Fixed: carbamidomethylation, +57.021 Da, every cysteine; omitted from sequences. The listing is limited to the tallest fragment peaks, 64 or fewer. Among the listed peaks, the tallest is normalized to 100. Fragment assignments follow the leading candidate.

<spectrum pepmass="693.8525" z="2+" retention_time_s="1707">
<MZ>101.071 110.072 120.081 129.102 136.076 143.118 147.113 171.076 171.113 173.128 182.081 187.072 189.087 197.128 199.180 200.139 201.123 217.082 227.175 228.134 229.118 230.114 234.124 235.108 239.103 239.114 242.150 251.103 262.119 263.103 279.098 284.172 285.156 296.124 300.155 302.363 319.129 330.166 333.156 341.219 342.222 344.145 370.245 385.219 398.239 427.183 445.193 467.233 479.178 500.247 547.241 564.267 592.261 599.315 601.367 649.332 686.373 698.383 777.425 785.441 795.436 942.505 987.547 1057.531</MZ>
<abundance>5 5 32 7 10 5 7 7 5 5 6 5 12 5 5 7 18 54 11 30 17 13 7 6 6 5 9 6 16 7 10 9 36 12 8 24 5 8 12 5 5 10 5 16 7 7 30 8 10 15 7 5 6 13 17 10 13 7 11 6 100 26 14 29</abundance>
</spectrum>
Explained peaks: {"y1": 147.11, "y2": 284.17, "y3": 385.22, "y4": 500.25, "y5": 599.32, "y6": 698.38, "y7": 795.44, "y8": 942.51, "y9": 1057.53, "b2": 217.08, "b3": 330.17, "b4": 445.19, "b5": 592.26, "y1-H2O": 129.10, "y7-H2O": 777.43, "b4-H2O": 427.18, "a2": 189.09, "a5": 564.27, "int PV": 197.13, "int DI-CO": 201.12, "int DI": 229.12, "int DF-CO": 235.11, "int TH": 239.11, "int DF": 263.10, "int DID": 344.15, "int PVVDTH": 649.33, "immonium H": 110.07, "immonium F": 120.08}
Peptide matches:
* TDIDFPVVDTHK - 99%
Modifications: none
Elemental formula: C62H95N15O21
Calculated mass: 1385.6827 Da
Precursor mass error: +5.6 ppm
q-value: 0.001
Neutral mass: 1385.690 Da
Order taken from the database: T1-D2

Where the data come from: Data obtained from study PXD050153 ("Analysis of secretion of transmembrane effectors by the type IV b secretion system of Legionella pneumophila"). The origin of the sample is Legionella pneumophila. Digestion: trypsin. Spectra from Q Exactive, fragmentation method HCD.